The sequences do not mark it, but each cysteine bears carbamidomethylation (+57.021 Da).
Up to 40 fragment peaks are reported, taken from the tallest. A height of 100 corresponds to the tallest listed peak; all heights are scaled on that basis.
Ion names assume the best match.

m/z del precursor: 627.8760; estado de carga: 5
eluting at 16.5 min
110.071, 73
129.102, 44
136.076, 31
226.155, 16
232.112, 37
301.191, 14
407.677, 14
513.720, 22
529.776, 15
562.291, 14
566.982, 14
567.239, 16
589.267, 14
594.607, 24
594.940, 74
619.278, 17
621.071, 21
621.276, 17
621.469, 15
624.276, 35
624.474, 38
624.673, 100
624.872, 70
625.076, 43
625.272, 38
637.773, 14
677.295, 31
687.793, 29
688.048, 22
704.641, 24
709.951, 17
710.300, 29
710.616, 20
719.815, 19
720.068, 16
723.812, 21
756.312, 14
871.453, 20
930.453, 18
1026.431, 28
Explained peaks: 301.191: y(3) +GPK | 677.295: y(6) +SCE | 407.677: y(7)++ +H | 1026.431: y(9) +PD | 513.720: y(9)++ | 709.951: y(18)+++ | 871.453: b(7) | 129.102: y(1)-H2O | 226.155: y(2)-H2O | 619.278: b(10)-H2O++ | 232.112: a(2) | 624.276: precursor-H2O^5 | 624.474: precursor-NH3^5 | 110.071: imm. H | 624.673: precursor-NH3^5 13C | 624.872: precursor-NH3^5 13C2 | 625.076: precursor-NH3^5 13C3
First choice: CVKPSWIHCSICNHCAVPDHSCEGPK (tentative)
Measured neutral mass: 3134.344 Da

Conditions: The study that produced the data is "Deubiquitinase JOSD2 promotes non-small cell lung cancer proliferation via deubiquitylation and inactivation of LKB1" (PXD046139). Sample from Homo sapiens. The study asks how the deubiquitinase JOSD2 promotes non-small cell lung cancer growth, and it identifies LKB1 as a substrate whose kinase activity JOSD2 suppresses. Experimental condition: material: cell lysate affinity pull-down. Digest: trypsin. Fragmentation: HCD; instrument: Q Exactive Plus.